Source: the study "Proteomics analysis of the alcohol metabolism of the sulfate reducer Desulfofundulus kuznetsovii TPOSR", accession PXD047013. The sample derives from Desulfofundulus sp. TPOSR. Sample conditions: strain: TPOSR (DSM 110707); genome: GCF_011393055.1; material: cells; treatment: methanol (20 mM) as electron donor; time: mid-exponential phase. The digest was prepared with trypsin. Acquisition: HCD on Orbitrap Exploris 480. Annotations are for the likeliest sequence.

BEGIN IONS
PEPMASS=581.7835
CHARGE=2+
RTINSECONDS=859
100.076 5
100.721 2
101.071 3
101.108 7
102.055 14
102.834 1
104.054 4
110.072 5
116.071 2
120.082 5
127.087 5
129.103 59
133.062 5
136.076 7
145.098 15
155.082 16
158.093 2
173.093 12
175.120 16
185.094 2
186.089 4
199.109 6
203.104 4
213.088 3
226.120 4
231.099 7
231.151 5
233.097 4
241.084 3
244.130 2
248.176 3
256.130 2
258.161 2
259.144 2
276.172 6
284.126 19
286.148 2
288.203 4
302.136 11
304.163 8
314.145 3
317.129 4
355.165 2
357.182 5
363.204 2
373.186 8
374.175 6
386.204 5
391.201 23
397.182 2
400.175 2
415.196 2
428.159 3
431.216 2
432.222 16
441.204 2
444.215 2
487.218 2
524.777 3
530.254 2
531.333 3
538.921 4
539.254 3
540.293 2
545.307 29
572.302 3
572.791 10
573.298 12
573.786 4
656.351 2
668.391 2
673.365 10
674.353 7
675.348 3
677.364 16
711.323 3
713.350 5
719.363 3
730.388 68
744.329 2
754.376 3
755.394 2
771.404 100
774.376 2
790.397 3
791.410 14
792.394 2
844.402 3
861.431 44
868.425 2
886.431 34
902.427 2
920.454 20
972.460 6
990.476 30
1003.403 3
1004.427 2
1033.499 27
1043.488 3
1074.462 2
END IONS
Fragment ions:
y1: 175.120
y2: 304.163
y3: 432.222
y4: 545.307
y5: 673.365
y6: 730.388
y7: 861.431
y7²⁺: 431.216
y8: 990.476
b2: 173.093
b3: 302.136
y1-NH3: 158.093
y3-NH3: 415.196
y6-NH3²⁺: 357.182
y7-NH3: 844.402
y8-H2O: 972.460
b2-H2O: 155.082
b3-H2O: 284.126
a2: 145.098
int MGQ: 317.129
immonium Q: 101.071
immonium E: 102.055
immonium M: 104.054
Putative IDs:
- ATEMGQLQER (prob. 99%)
Molecular formula: C46H79N15O18S; Precursor mass error: +6.6 ppm; Share of listed intensity explained: 39%; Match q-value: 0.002; Neutral mass: 1161.552 Da; Peptide ends: one end was not made by the enzyme; Order taken from the database: A1-T2